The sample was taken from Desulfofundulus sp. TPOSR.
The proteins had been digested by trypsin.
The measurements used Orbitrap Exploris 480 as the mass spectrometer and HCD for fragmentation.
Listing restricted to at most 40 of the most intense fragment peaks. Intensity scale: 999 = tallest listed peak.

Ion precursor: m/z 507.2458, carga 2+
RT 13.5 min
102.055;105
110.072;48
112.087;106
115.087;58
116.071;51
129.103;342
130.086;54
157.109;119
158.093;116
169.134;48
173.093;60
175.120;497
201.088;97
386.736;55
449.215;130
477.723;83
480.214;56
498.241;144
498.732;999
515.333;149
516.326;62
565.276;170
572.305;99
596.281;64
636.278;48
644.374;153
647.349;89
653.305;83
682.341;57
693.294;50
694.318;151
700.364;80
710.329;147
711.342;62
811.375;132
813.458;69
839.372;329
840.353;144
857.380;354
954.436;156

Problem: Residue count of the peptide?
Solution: It has 8 residues.

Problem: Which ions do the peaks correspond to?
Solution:
175.120 → y1
565.276 → y5
694.318 → y6
857.380 → y7
449.215 → b3
596.281 → b4
653.305 → b5
710.329 → b6
839.372 → b7
157.109 → y1-H2O
158.093 → y1-NH3
840.353 → y7-NH3
636.278 → b5-NH3
693.294 → b6-NH3
811.375 → a7
498.241 → parent-H2O^2+
498.732 → parent-NH3^2+
102.055 → immonium E
112.087 → immonium R-NH3

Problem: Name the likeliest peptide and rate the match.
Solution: RYEFGGER - 0.99

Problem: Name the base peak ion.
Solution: Ion parent-NH3^2+ is the peak at m/z 498.732: the whole peptide after loss of ammonia.

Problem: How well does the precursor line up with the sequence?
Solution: The calculated m/z equals 507.2436; accordingly, the error equals +4.3 ppm.

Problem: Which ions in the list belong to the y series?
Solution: y1, y5, y6 and y7.